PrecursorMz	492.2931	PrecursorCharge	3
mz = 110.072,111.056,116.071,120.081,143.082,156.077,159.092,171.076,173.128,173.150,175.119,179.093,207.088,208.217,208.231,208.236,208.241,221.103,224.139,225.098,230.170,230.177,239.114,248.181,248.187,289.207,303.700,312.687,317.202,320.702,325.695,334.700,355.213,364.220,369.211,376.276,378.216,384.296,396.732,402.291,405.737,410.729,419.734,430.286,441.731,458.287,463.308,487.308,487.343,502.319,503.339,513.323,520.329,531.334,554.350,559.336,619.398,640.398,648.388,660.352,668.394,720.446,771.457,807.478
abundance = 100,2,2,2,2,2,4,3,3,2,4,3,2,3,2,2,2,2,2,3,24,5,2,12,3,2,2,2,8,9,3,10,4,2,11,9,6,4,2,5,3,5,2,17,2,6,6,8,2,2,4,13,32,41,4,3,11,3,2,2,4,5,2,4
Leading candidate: (tmt)-SITHSTVGSK(tmt)
How sure: almost certain
Modifications: a TMT 6/10/11-plex tag on the N-terminus and a TMT 6/10/11-plex tag on K10
Calculated mass: 1473.8557 Da
Mass error: +1.2 ppm
Share of listed intensity explained: 73%
Bond coverage: 9 of 9
Protein: Histone-lysine N-methyltransferase EHMT1 (EHMT1, Q9H9B1)
Observed mass: 1473.857 Da
Residues whose order the peaks leave open: none
Marked peaks: 110.07 [H immonium]; 207.09 [int. HS-H2O]; 221.10 [int. TH-H2O]; 225.10 [int. HS]; 230.17 [whole tag]; 239.11 [int. TH]; 289.21 [a1]; 317.20 [b1]; 325.70 [b4-H2O^2]; 334.70 [b4^2]; 369.21 [b5-H2O^2]; 376.28 [y1]; 378.22 [b5^2]; 402.29 [a2]; 419.73 [b6-H2O^2]; 430.29 [b2]; 463.31 [y2]; 502.32 [y3-H2O]; 503.34 [a3]; 513.32 [b3-H2O]; 520.33 [y3]; 531.33 [b3]; 619.40 [y4]; 640.40 [a4]; 668.39 [b4]; 720.45 [y5]; 807.48 [y6]

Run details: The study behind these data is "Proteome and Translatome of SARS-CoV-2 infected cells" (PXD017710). The sample material stems from Homo sapiens. Digested with trypsin. Fragment spectra were generated by HCD and measured on Q Exactive HF.